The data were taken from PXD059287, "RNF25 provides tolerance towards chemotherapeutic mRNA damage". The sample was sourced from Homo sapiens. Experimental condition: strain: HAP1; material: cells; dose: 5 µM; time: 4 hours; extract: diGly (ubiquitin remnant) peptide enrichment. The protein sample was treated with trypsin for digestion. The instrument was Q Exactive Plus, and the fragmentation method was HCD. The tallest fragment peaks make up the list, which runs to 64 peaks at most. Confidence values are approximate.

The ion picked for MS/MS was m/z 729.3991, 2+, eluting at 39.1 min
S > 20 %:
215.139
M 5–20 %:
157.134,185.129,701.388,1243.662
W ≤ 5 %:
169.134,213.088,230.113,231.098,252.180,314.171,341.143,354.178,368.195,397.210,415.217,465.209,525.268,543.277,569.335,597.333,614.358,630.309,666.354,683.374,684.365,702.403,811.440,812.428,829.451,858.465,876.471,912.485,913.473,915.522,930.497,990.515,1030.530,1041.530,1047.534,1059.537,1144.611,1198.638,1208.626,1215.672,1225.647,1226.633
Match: EALK(+8)QLHSETQR(+10) - doubtful
Observed mass: 1456.784 Da
Explained peaks: y1 = 185.13; b3 = 314.17; b8 = 915.52; y8-H2O = 990.52; y4 = 543.28; y4-H2O = 525.27; y9 = 1144.61; y3-NH3 = 397.21; y5 = 630.31; b7-NH3 = 811.44